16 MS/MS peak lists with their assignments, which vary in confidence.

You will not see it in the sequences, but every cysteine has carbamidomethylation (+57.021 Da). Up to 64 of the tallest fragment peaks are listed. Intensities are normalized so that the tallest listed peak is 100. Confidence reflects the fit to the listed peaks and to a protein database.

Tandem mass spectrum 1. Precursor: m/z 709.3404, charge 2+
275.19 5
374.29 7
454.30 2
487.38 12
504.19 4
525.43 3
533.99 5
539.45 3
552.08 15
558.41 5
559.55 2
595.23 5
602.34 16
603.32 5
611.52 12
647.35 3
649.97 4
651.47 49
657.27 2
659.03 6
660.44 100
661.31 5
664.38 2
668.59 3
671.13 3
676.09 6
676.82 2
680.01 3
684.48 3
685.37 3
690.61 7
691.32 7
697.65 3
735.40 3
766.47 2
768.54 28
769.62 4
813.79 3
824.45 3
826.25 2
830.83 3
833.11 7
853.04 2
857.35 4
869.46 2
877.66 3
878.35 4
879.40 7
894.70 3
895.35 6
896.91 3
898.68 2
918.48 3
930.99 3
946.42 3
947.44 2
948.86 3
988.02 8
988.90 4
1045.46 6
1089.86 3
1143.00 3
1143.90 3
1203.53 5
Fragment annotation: {"275.19": "y3", "374.29": "y4", "487.38": "y5", "552.08": "b5-98 or b11-98^2+", "558.41": "y6", "559.55": "y6 M+1", "602.34": "y11^2+", "660.44": "precursor-98^2+", "768.54": "y8", "769.62": "y8 M+1", "946.42": "b9-98", "1203.53": "y11"}
Putative IDs: {"TLS(ph)S(ph)TPLALVGAK": "favoured", "TLS(ph)ST(ph)PLALVGAK": "outside chance", "TLSS(ph)T(ph)PLALVGAK": "outside chance"}
Same sequence; the site is what is uncertain.

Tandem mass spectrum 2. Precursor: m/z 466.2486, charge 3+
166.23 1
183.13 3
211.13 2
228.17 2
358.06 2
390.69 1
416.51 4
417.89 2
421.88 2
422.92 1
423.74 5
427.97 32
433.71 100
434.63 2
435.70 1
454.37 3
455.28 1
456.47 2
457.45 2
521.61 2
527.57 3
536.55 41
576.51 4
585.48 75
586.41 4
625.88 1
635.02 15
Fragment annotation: {"228.17": "b2", "423.74": "y11^3+", "433.71": "precursor-98^3+", "536.55": "y9^2+ or y10-98^2+", "585.48": "y10^2+", "635.02": "y11^2+"}
Putative IDs: {"KVPS(ph)LSSLSSRR": "outside chance", "KVPSLSS(ph)LSSRR": "outside chance", "KVPSLS(ph)SLSSRR": "outside chance"}
Same sequence; the site is what is uncertain.

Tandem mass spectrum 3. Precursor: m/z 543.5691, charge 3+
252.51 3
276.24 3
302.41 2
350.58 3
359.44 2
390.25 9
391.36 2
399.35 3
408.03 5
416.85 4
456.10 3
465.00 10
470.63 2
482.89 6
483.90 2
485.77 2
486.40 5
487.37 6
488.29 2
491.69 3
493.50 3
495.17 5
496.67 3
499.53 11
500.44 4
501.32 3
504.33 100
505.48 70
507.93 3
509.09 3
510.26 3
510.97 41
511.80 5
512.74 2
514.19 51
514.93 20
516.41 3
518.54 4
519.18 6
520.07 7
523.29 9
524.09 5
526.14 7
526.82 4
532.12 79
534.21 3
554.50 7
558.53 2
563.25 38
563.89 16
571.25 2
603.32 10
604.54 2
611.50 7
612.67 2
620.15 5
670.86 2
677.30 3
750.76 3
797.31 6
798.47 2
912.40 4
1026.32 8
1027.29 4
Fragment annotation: {"276.24": "y2", "390.25": "y3", "391.36": "y3 M+1", "416.85": "y7^2+", "465.00": "b9-98^2+", "504.33": "y4", "510.97": "precursor-98^3+", "514.19": "b9^2+ or b10-98^2+", "563.25": "b10^2+", "571.25": "b11-98^2+", "603.32": "y5", "677.30": "b12^2+", "797.31": "b7", "798.47": "b7 M+1", "912.40": "b8", "1026.32": "b9", "1027.29": "b9 M+1"}
Putative IDs: {"KS(ph)LSDGEDNVNNTR": "uncertain", "KSLS(ph)DGEDNVNNTR": "uncertain"}
Same sequence; the site is what is uncertain.

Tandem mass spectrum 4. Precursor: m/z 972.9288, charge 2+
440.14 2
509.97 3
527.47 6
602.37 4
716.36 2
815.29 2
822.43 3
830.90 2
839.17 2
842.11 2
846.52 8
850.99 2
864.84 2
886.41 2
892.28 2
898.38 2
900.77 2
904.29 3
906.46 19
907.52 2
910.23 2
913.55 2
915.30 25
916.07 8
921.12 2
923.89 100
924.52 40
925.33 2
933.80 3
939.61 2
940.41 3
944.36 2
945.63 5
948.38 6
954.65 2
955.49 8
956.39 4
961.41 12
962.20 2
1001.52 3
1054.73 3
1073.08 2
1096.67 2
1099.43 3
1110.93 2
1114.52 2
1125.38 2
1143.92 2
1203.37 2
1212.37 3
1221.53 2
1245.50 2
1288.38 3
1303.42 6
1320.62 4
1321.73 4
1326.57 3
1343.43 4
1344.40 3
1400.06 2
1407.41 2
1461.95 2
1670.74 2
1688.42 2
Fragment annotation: {"440.14": "b4-18", "602.37": "y6", "822.43": "b15-98^2+", "846.52": "y8", "850.99": "b16-98^2+", "886.41": "b8-98", "923.89": "precursor-98^2+", "944.36": "y9-17", "961.41": "y9", "1001.52": "b9-98", "1099.43": "b9", "1114.52": "b10-98", "1212.37": "b10", "1245.50": "b11-98", "1320.62": "y12", "1321.73": "y12 M+1", "1326.57": "b11-17", "1343.43": "b11", "1344.40": "b11 M+1"}
Putative IDs: {"KQNSS(ph)PFDDLMGNNLGK": "uncertain", "KQNS(ph)SPFDDLMGNNLGK": "uncertain"}
Same sequence; the site is what is uncertain.

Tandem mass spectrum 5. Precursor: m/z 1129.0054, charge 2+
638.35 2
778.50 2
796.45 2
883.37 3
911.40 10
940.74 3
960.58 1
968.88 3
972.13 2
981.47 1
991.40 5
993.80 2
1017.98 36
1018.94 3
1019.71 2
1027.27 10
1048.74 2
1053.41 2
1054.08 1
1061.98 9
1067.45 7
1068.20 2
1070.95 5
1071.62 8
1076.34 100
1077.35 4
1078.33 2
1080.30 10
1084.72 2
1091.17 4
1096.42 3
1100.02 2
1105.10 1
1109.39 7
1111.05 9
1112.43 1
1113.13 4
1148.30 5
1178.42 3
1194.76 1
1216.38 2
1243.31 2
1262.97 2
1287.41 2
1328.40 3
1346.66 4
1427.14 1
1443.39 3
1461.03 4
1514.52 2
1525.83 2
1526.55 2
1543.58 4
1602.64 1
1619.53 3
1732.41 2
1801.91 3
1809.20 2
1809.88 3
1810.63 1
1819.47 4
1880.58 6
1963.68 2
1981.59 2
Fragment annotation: {"638.35": "b7", "911.40": "b10", "1080.30": "precursor-98^2+", "1109.39": "b12", "1148.30": "y11", "1178.42": "b13-98", "1328.40": "y13-18", "1443.39": "y14-18", "1543.58": "b16-98", "1619.53": "y16", "1732.41": "y17", "1809.88": "b18", "1819.47": "y18", "1880.58": "b19"}
Putative IDs: {"VGPAISLSADPTS(ph)PTS(ph)PAATAVS": "probable", "VGPAISLSADPTS(ph)PT(ph)SPAATAVS": "outside chance"}
Same sequence; the site is what is uncertain.
Explained intensity: 19%; Cleavages seen: 7 of 22

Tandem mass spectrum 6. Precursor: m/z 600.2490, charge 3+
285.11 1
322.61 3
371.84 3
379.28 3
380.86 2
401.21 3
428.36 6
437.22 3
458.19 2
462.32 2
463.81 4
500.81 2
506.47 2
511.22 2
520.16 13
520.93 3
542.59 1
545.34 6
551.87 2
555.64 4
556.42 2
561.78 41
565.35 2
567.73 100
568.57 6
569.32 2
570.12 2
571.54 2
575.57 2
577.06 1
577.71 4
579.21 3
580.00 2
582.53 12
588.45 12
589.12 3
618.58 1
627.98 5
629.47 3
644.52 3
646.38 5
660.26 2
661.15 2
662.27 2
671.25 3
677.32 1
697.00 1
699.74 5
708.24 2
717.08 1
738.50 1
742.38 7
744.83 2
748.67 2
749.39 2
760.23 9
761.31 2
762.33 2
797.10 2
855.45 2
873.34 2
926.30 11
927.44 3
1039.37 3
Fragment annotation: {"401.21": "y3", "437.22": "y8^2+", "458.19": "y4", "463.81": "b7^2+", "520.16": "b8^2+", "545.34": "y5", "567.73": "precursor-98^3+", "627.98": "b10^2+", "646.38": "y6", "671.25": "b11^2+", "760.23": "y7", "761.31": "y7 M+1", "926.30": "b7", "927.44": "b7 M+1", "1039.37": "b8"}
Putative IDs: {"FHFSDYEINTSGSS(ph)K": "uncertain", "FHFSDYEINTSGS(ph)SK": "uncertain"}
Same sequence; the site is what is uncertain.

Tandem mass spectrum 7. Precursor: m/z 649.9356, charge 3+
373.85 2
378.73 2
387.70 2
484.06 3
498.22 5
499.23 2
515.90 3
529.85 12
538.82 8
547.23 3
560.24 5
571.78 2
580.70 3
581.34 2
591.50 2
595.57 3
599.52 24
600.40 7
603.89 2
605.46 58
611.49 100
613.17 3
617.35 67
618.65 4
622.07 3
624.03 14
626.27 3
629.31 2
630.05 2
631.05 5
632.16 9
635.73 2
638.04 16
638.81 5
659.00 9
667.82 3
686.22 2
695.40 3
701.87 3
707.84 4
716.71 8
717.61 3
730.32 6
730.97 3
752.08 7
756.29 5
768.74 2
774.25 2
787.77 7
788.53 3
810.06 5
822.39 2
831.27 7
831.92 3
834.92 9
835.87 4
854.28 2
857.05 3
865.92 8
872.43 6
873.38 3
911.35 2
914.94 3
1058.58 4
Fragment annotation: {"529.85": "b8-18^2+", "538.82": "b8^2+", "560.24": "y5", "617.35": "precursor-98^3+", "865.92": "b15-98^2+", "872.43": "y8", "873.38": "y8 M+1"}
Putative IDs: {"ETVWRPCFPSQADSS(ph)T": "uncertain", "ETVWRPCFPSQADS(ph)ST": "uncertain"}
Same sequence; the site is what is uncertain.

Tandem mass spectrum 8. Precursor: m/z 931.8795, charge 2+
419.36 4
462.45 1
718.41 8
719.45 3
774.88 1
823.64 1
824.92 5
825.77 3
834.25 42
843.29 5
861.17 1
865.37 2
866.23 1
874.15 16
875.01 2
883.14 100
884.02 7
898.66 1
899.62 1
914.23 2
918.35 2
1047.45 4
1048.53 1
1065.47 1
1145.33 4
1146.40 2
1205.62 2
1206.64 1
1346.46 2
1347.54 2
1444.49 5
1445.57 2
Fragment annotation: {"419.36": "b3", "718.41": "b6", "719.45": "b6 M+1", "883.14": "precursor-98^2+", "1065.47": "b9", "1145.33": "y9", "1146.40": "y9 M+1", "1205.62": "b11-98", "1206.64": "b11-98 M+1", "1346.46": "y12-98", "1444.49": "y12", "1445.57": "y12 M+1"}
Putative IDs: {"FRDPSDSIFGT(ph)FGT(ph)R": "favoured", "FRDPS(ph)DSIFGTFGT(ph)R": "outside chance"}
Same sequence; the site is what is uncertain.

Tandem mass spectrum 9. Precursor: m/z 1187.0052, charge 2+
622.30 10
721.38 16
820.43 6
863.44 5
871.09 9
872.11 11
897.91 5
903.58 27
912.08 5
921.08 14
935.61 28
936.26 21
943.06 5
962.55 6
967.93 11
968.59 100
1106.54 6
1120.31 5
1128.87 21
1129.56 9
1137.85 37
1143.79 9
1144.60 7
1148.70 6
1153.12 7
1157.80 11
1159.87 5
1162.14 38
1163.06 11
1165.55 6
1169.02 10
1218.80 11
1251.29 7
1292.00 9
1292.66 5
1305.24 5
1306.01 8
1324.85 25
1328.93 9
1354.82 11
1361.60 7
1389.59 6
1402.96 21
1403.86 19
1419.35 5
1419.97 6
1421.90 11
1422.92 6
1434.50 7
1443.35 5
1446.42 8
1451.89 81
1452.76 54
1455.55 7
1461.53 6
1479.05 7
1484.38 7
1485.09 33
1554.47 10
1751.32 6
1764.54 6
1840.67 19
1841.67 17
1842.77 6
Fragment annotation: {"622.30": "y6", "721.38": "y7", "820.43": "y8", "1137.85": "precursor-98^2+", "1165.55": "y11", "1292.66": "b11-17", "1434.50": "y14-98", "1455.55": "b13-98", "1461.53": "y13", "1554.47": "b14-98"}
Putative IDs: {"VFTYDNTAS(ph)ETDEVVETSTGK": "uncertain", "VFT(ph)YDNTASETDEVVETSTGK": "outside chance", "VFTYDNTASET(ph)DEVVETSTGK": "outside chance", "VFTYDNT(ph)ASETDEVVETSTGK": "outside chance"}
Same sequence; the site is what is uncertain.
Protein match: Zinc finger CCCH domain-containing protein 33 (ZFN1, Q8GXX7)

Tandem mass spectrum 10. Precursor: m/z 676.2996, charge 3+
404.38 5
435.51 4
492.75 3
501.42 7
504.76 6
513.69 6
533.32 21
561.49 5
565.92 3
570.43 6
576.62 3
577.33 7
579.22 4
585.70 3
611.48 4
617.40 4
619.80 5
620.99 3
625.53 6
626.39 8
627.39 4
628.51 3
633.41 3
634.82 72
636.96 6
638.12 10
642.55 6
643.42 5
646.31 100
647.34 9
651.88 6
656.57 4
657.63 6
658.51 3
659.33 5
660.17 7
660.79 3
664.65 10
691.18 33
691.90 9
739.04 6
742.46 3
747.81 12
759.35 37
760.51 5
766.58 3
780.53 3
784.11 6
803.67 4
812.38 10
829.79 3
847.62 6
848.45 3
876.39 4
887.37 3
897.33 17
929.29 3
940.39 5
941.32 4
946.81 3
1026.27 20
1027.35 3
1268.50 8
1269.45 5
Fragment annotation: {"501.42": "y9^2+", "513.69": "b8^2+", "533.32": "y5", "565.92": "y10^2+", "585.70": "b10-98^2+", "634.82": "b10^2+", "638.12": "b5-17", "642.55": "b11-98^2+", "646.31": "y6", "647.34": "y6 M+1", "691.18": "b11^2+", "747.81": "b12^2+", "759.35": "y7", "760.51": "y7 M+1", "784.11": "b6", "812.38": "b13^2+", "876.39": "b15^2+", "887.37": "y8", "897.33": "b7", "1026.27": "b8", "1027.35": "b8 M+1", "1268.50": "b10", "1269.45": "b10 M+1"}
Putative IDs: {"(ac)-SDS(ph)DKELENQIIEAGEK": "uncertain", "(ac)-S(ph)DSDKELENQIIEAGEK": "uncertain"}
Same sequence; the site is what is uncertain.

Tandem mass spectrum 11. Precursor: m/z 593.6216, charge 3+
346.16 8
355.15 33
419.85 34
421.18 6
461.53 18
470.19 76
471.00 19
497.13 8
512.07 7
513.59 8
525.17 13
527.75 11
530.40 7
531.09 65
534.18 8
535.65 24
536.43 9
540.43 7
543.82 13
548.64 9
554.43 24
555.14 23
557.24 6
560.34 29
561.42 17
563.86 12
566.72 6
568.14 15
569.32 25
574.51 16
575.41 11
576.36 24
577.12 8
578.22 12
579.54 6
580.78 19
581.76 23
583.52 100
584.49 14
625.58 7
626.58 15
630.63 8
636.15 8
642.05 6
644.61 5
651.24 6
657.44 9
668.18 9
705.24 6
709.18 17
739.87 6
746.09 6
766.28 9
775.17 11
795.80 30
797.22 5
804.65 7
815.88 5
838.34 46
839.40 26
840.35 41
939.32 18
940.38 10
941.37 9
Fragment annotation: {"355.15": "b7^2+", "419.85": "y7^2+", "470.19": "y8^2+", "497.13": "b5", "535.65": "y9^2+", "554.43": "b11-18^2+", "578.22": "b6-18", "636.15": "y5-18", "642.05": "y11^2+", "709.18": "b7", "838.34": "y7", "839.40": "y7 M+1", "840.35": "b8 or y15^2+", "939.32": "y8", "940.38": "y8 M+1"}
Putative IDs: {"VAPTQVLMTPSS(ph)PQSR": "uncertain", "VAPTQVLMTPS(ph)SPQSR": "outside chance"}
Same sequence; the site is what is uncertain.

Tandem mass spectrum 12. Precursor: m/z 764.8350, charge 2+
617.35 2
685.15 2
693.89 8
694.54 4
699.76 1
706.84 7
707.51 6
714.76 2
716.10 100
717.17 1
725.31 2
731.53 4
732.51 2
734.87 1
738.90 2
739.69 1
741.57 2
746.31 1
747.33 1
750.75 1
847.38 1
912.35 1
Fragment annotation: {"716.10": "precursor-98^2+"}
Putative IDs: {"RKETS(ph)DDEELAR": "favoured", "RKET(ph)SDDEELAR": "outside chance"}
Same sequence; the site is what is uncertain.

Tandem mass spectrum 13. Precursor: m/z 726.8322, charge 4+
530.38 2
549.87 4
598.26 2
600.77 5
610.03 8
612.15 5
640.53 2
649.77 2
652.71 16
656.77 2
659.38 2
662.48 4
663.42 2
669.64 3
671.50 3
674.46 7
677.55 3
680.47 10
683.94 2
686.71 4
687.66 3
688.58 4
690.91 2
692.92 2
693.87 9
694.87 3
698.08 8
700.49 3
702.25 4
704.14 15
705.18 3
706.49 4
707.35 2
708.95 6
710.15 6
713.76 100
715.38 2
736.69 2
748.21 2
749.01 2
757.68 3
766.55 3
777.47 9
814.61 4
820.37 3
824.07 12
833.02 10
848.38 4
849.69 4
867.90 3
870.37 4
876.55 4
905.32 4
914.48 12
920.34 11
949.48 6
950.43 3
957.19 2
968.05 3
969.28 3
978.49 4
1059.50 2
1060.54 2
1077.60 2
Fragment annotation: {"652.71": "b16^3+ or b12-98^2+", "662.48": "y6", "663.42": "y6 M+1", "777.47": "y7", "824.07": "b14-18^2+", "833.02": "b14^2+", "914.48": "b15^2+", "949.48": "y9", "950.43": "y9 M+1", "1077.60": "y10"}
Putative IDs: {"ERPRSPPTNS(ph)LSM(ox)DYQTADSESVLK": "outside chance", "ERPRSPPTNSLS(ph)M(ox)DYQTADSESVLK": "outside chance", "ERPRS(ph)PPTNSLSM(ox)DYQTADSESVLK": "outside chance", "ERPRSPPT(ph)NSLSM(ox)DYQTADSESVLK": "outside chance"}
Same sequence; the site is what is uncertain.

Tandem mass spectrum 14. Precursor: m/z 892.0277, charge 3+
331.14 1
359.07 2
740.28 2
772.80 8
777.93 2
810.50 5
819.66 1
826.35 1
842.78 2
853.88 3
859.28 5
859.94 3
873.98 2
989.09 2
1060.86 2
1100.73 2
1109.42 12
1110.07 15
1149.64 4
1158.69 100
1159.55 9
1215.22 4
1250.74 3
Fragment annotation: {"359.07": "b4", "772.80": "y20^3+", "810.50": "y21^3+", "826.35": "y7-98", "1109.42": "y20-98^2+", "1110.07": "y19^2+", "1149.64": "y20-18^2+", "1158.69": "y20^2+", "1215.22": "y21^2+", "1250.74": "y22^2+"}
Putative IDs: {"SSALPIETEYSGEAGEEKS(ph)ES(ph)EGK": "outside chance", "SSALPIETEYS(ph)GEAGEEKSES(ph)EGK": "outside chance", "SSALPIETEYS(ph)GEAGEEKS(ph)ESEGK": "outside chance"}
Same sequence; the site is what is uncertain.

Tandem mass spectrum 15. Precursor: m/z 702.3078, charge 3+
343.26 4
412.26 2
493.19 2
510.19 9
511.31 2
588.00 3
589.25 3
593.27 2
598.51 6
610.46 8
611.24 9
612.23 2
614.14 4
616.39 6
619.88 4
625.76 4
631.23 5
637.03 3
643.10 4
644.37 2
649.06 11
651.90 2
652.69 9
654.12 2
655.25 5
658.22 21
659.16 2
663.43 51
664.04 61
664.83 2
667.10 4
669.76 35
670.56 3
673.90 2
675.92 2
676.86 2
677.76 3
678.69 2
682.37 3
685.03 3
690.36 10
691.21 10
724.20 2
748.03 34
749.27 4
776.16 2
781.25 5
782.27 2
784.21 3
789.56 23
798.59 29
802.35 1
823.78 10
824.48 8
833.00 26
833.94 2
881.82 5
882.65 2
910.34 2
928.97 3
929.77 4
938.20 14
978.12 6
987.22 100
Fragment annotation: {"343.26": "y3", "412.26": "y4-98", "510.19": "y4", "511.31": "y4 M+1", "598.51": "b10^2+", "611.24": "y5", "612.23": "y5 M+1", "669.76": "precursor-98^3+", "724.20": "y6", "748.03": "b13^2+", "781.25": "y7", "782.27": "y7 M+1", "789.56": "b14-18^2+", "798.59": "b14^2+", "833.00": "b15-98^2+", "938.20": "b17-98^2+", "987.22": "b17^2+"}
Putative IDs: {"HQPLHSLS(ph)SQEGLTS(ph)PIN": "uncertain", "HQPLHSLSS(ph)QEGLTS(ph)PIN": "outside chance", "HQPLHS(ph)LSSQEGLTS(ph)PIN": "outside chance"}
Same sequence; the site is what is uncertain.

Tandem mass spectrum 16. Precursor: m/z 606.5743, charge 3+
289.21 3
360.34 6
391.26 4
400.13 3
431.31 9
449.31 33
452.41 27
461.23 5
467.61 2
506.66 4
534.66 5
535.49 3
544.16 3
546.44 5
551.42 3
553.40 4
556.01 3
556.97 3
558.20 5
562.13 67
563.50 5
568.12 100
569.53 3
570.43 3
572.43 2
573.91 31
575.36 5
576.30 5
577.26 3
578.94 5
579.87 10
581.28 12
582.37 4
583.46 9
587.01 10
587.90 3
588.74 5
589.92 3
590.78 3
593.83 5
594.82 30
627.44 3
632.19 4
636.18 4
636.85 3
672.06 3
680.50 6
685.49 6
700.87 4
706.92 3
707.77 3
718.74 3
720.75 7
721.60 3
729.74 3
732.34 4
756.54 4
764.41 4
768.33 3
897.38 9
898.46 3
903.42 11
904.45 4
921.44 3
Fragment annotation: {"289.21": "y3", "360.34": "y4", "431.31": "y5", "449.31": "y9^2+", "452.41": "b8-18^2+", "546.44": "y6", "573.91": "precursor-98^3+", "897.38": "y9", "898.46": "y9 M+1", "903.42": "b8-18", "904.45": "b8-18 M+1", "921.44": "b8"}
Putative IDs: {"ESSDHHLDPSS(ph)DAAGGR": "uncertain", "ESSDHHLDPS(ph)SDAAGGR": "uncertain"}
Same sequence; the site is what is uncertain.

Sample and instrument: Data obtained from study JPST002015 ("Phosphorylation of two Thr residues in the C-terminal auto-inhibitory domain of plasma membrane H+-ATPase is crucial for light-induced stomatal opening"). Biological source: Arabidopsis thaliana. Guard cell protoplasts stopped with TCA; urea lysis, reduction/alkylation, Lys-C/trypsin digestion, phosphopeptide enrichment by HAMMOC (lactic acid-modified titania); nanoLC-MS/MS on C18, LTQ-Orbitrap, DDA top-10. The protein sample was treated with trypsin for digestion. The experiment used LTQ Orbitrap as its mass spectrometer. The fragment scans are low resolution (about ±0.5 m/z).